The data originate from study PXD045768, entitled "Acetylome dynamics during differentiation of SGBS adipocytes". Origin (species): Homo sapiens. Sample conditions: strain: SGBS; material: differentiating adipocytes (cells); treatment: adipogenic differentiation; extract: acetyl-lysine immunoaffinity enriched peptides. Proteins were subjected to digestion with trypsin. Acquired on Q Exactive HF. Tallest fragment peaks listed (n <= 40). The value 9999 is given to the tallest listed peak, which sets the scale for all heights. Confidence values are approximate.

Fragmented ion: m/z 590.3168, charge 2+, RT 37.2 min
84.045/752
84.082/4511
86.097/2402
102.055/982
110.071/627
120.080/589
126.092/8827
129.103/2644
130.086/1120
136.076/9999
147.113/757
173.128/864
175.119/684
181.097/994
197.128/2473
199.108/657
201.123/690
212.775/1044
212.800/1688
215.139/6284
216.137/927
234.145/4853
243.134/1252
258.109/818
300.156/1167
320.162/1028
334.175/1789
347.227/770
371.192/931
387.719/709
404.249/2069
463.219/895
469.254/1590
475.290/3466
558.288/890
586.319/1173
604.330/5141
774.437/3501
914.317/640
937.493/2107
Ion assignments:
147.113,y1
234.145,y2
347.227,y3
404.249,y4
475.290,y5
604.330,y6
774.437,y7
387.719,y7++
937.493,y8
469.254,y8++
243.134,b2
129.103,y1-H2O
130.086,y1-NH3
216.137,y2-H2O
586.319,y6-H2O
558.288,b4-H2O
102.055,a1
215.139,a2
173.128,internal IS-CO
201.123,internal IS
258.109,internal EAG
300.156,internal K[+42.0106]E
334.175,internal YK[+42.0106]
371.192,internal K[+42.0106]EA
463.219,internal YK[+42.0106]E
84.045,imm(E-H2O)
84.082,imm(K-NH3)
86.097,imm(L/I)
126.092,imm(K(ac)-NH3)
136.076,imm(Y)
Top candidate: ELYK[+42.0106]EAGISK, near certain
Modified residues: acetylation on K4
Molecular formula: C53H86N12O18
Theoretical neutral mass: 1178.6183 Da
Precursor mass error: +0.6 ppm
Explained intensity: 88%
Bonds covered: 8 of 9
From protein: Transaldolase (TALDO1, P37837)
Position in protein: 127-136
Neutral mass: 1178.619 Da